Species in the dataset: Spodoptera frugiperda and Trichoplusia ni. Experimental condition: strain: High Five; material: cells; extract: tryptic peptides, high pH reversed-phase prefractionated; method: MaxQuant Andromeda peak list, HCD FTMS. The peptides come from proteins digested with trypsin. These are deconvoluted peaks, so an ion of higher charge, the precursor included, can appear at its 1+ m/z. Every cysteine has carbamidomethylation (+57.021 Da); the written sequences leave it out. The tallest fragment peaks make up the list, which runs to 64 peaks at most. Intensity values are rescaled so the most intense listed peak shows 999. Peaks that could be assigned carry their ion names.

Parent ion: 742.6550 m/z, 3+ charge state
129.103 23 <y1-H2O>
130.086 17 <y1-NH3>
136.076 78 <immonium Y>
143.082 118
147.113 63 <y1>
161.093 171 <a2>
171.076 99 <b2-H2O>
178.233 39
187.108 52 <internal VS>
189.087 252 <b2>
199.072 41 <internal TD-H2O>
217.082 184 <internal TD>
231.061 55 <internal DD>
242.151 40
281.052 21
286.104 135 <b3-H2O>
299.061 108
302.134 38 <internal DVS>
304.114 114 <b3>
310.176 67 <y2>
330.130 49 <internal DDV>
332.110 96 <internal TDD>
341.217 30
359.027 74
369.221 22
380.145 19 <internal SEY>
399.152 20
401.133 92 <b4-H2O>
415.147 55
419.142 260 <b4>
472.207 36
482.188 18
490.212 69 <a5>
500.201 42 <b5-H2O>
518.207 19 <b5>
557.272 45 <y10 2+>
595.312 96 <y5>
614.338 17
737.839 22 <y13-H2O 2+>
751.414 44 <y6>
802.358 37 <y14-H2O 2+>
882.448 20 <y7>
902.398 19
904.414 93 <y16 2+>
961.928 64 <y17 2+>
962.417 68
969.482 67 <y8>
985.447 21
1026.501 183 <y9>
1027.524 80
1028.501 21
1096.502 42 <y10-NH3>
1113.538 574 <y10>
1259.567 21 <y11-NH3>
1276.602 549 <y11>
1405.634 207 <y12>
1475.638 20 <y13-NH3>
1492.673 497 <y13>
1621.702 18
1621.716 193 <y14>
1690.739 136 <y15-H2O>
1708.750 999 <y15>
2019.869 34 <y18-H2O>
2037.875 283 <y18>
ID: STDDVSESEYSGSMRPSTYK
Estimated confidence: very strong
Modified residues: none; Molecular formula: C91H140N24O39S; Intensity explained: 88%; Bonds covered: 16 of 19; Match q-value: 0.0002; From protein: RRP12-like protein (LOC113502798, A0A7E5WHR7); Protein's organism: Trichoplusia ni; Observed mass: 2224.943 Da